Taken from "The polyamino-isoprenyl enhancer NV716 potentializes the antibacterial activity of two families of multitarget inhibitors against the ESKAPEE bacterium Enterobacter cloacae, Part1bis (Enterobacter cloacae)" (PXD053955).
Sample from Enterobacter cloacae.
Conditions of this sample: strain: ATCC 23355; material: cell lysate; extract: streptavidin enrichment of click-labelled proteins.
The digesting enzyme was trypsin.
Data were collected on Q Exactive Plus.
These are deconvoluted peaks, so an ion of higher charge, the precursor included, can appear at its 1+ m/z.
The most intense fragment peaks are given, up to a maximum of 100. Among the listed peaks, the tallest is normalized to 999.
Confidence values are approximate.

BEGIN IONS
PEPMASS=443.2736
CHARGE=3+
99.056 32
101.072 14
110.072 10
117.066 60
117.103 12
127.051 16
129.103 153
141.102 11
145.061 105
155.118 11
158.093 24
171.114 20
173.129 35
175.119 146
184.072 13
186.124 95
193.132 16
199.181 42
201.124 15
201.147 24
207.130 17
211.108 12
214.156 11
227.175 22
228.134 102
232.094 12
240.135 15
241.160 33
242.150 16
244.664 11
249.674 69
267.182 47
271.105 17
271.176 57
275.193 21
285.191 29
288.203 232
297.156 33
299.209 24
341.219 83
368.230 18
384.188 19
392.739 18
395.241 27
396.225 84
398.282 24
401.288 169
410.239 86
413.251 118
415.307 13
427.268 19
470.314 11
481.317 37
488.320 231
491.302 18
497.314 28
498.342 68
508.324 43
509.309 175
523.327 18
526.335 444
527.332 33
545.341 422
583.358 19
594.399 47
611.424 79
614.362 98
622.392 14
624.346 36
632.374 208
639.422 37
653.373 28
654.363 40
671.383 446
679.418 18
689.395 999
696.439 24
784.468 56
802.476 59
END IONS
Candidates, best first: {"GKVQLLGSGSILR": "98%"}
Chemical formula: C58H106N18O17 | Calculated mass: 1326.7983 Da | Precursor error: +0.5 ppm | Explained intensity: 85% | Neutral mass: 1326.799 Da
Ions assigned:
ion	m/z
immonium Q	101.072
int(GS-CO)	117.066
int(GS-H2O)	127.051
int(GS)	145.061
y1-NH3	158.093
int(LG)	171.114
int(SI-CO)	173.129
y1	175.119
b2	186.124
int(LL-CO)	199.181
int(SI)	201.124
y3^2	201.147
b4^2	207.130
int(QL-CO)	214.156
int(LL)	227.175
int(VQ)	228.134
int(SGS)	232.094
int(QL)	242.150
y4^2	244.664
b3-H2O	267.182
y2-NH3	271.176
b3	285.191
y2	288.203
int(VQL)	341.219
y8-H2O^2	392.739
b4-H2O	395.241
b4-NH3	396.225
y3	401.288
b4	413.251
y4-H2O	470.314
y4	488.320
a5	498.342
b5-H2O	508.324
b5-NH3	509.309
b5	526.335
y5-H2O	527.332
y5	545.341
a6	611.424
y6-H2O	614.362
b6-NH3	622.392
y6	632.374
b6	639.422
y7-H2O	671.383
b7-NH3	679.418
y7	689.395
b7	696.439
y8-H2O	784.468
y8	802.476